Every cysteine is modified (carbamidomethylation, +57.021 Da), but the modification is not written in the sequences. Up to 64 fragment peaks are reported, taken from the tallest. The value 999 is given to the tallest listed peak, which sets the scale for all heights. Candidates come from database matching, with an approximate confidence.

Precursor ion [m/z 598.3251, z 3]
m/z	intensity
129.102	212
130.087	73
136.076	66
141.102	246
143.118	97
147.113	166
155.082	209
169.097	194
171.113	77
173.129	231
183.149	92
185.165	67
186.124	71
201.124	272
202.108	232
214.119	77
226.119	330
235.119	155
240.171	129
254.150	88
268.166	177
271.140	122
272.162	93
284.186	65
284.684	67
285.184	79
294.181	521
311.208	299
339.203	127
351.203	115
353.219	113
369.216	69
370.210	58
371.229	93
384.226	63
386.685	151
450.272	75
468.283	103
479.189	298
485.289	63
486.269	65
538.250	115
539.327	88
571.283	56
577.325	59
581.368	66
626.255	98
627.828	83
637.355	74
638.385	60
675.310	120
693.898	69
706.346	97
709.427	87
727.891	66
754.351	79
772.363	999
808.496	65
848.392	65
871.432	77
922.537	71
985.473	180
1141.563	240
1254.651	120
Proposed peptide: APGITVIGVNVPHEDFK
Probability: 99%
Modifications: none; Calculated monoisotopic mass: 1791.9519 Da; Matched intensity: 81%; Bond coverage: 13 of 16; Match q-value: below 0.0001; Measured neutral mass: 1791.953 Da; Residues whose order the peaks leave open: A1-P2, T5-V6, E14-D15
Identified fragments:
mz,ion
772.363,y6+
294.181,y2+
226.119,b3+
311.208,a4+
479.189,int(PHED)
201.124,int(TV)
141.102,a2+
1141.563,y10+
173.129,int(TV-CO)
129.102,y1-H2O+
155.082,int(PG)
169.097,b2+
985.473,y8+
268.166,int(PGI)
147.113,y1+
235.119,int(PH)
386.685,y6++
339.203,b4+
271.140,int(GVN)
1254.651,y11+
675.310,y5+
538.250,y4+
468.283,int(PGITV)
626.255,int(PHEDF)
143.118,int(GI-CO)
272.162,int(GIT)
371.229,int(GITV)
254.150,int(GIT-H2O)
709.427,b8+
627.828,y11++
754.351,y6-H2O+
171.113,int(GI)
871.432,y7+
214.119,int(VN)
130.087,y1-NH3+
922.537,b10+
186.124,int(VN-CO)
369.216,int(PGIT)
581.368,int(PGITVI)
727.891,y13++
808.496,b9+
384.226,int(IGVN)
370.210,int(GVNV)
571.283,y10++

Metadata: The sample was taken from Ectocarpus siliculosus. Experimental condition: strain: Ec32; material: histones from isolated nuclei; extract: acid-extracted histones, SDS-PAGE gel band, protease digest. Enzyme: trypsin. Acquired on Q Exactive HF-X with HCD.